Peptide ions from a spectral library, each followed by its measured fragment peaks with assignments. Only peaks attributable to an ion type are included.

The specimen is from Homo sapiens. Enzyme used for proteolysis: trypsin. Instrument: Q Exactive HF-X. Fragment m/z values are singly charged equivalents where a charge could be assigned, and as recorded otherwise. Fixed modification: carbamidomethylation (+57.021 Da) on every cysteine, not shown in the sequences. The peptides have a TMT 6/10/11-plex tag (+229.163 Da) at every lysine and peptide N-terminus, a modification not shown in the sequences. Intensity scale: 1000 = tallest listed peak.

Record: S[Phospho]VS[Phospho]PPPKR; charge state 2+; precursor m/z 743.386
175.1194 : 252 <y1>
230.1709 : 1000 <cleaved tag>
398.2613 : 116 <b2-H3PO4>
565.2602 : 237 <b3-H3PO4>
806.5116 : 83 <y5-NH3>
823.5378 : 863 <y5>
892.5591 : 64 <y6-H3PO4>
991.6270 : 73 <y7-H3PO4>
Confidence: secure, 99%

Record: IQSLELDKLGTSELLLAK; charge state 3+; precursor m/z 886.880
101.0712 : 55 <Imm-Q>
102.0552 : 73 <Imm-E>
230.1711 : 1000 <cleaved tag>
315.2605 : 123 <a1>
343.2556 : 179 <b1>
376.2770 : 290 <y1>
447.3145 : 172 <y2>
471.3145 : 77 <b2>
558.3474 : 56 <b3>
560.3989 : 113 <y3>
673.4830 : 63 <y4>
786.5687 : 43 <y5>
800.4731 : 63 <b5>
1028.5851 : 140 <b7>
1160.7148 : 78 <y9>
1385.8467 : 96 <b8>
1498.9337 : 64 <b9>
1631.0577 : 161 <y11>
1873.0753 : 154 <b13>
1986.1603 : 115 <b14>
2099.2468 : 101 <b15>
2316.3901 : 45 <y17>
2658.6360 : 655 <precursor>
Confidence: secure, 99%